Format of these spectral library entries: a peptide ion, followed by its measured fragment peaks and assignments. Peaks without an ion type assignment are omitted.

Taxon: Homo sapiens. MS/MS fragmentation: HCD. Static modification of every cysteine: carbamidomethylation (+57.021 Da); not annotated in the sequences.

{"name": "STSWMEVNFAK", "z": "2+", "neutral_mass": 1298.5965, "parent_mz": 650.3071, "x": [120.081, 129.103, 147.113, 159.092, 161.092, 171.077, 189.087, 201.124, 218.151, 246.125, 256.108, 258.109, 274.119, 365.219, 444.186, 479.263, 504.237, 578.333, 689.362, 707.373, 838.414, 1024.496, 1111.526], "relInt": [10, 9, 10, 38, 24, 24, 19, 6, 9, 27, 5, 27, 27, 10, 10, 27, 7, 24, 6, 59, 100, 33, 40], "annotation": ["Imm-F", "y1-H2O", "y1", "Imm-W", "a2", "b2-H2O", "b2", "y2-NH3", "y2", "internal SW-CO", "internal SW-H2O", "b3-H2O", "internal SW", "y3", "b4-H2O", "y4", "y8-NH3++", "y5", "y6-H2O", "y6", "y7", "y8", "y9"]}
Conf.: 99%

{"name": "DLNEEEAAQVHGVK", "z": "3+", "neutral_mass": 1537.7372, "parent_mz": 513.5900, "x": [110.072, 129.103, 147.113, 201.123, 229.118, 244.093, 303.203, 373.136, 440.261, 539.333, 589.795, 647.310, 655.821, 667.392, 738.424, 809.464, 938.504, 1067.545], "relInt": [12, 12, 7, 100, 12, 14, 11, 7, 18, 12, 5, 12, 12, 7, 25, 25, 15, 12], "annotation": ["Imm-H", "y1-H2O", "y1", "a2", "b2", "internal NE", "y3", "internal NEE", "y4", "y5", "y11-H2O++", "y12-NH3++", "y12++", "y6", "y7", "y8", "y9", "y10"]}
Conf.: 90%

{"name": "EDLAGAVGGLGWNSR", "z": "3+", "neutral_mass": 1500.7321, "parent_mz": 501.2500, "x": [143.118, 159.091, 171.113, 175.119, 216.112, 227.065, 244.107, 245.076, 262.149, 299.171, 310.150, 340.149, 357.176, 359.165, 376.193, 411.187, 468.206, 486.221, 539.247, 557.255, 562.274, 619.295, 638.314, 656.316, 732.376, 752.361, 770.355, 789.403, 846.419], "relInt": [7, 8, 4, 8, 3, 3, 6, 6, 5, 4, 2, 7, 5, 7, 22, 6, 12, 4, 11, 11, 25, 100, 5, 2, 6, 2, 3, 9, 36], "annotation": ["internal AV-CO", "Imm-W", "internal AV", "y1", "internal GW-CO", "b2-H2O", "internal GW", "b2", "y2", "internal AGAV", "y5++", "b3-H2O", "internal DLAG", "y3-NH3", "y3", "b4-H2O", "b5-H2O", "b5", "b6-H2O", "b6", "y4", "y5", "b7-H2O", "b7", "y6", "b9-H2O", "b9", "y7", "y8"]}
Conf.: 99%

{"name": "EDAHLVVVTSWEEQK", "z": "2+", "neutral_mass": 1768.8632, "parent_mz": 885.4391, "x": [110.072, 129.102, 147.112, 159.091, 209.103, 251.150, 275.172, 322.186, 386.202, 425.176, 435.161, 453.172, 538.260, 548.245, 566.259, 647.312, 665.326, 746.383, 764.389, 806.357, 863.464, 876.434, 907.418, 1006.484, 1105.552, 1204.622, 1317.696], "relInt": [56, 10, 11, 31, 20, 10, 16, 26, 21, 27, 31, 64, 32, 11, 96, 11, 72, 10, 44, 12, 21, 34, 54, 60, 100, 99, 51], "annotation": ["Imm-H", "y1-H2O", "y1", "Imm-W", "internal AH", "internal HL", "y2", "internal AHL", "y3-H2O", "a4", "b4-H2O", "b4", "a5", "b5-H2O", "b5", "b6-H2O", "b6", "b7-H2O", "b7", "y6", "b8", "parent-H2O++", "y7", "y8", "y9", "y10", "y11"]}
Conf.: 99%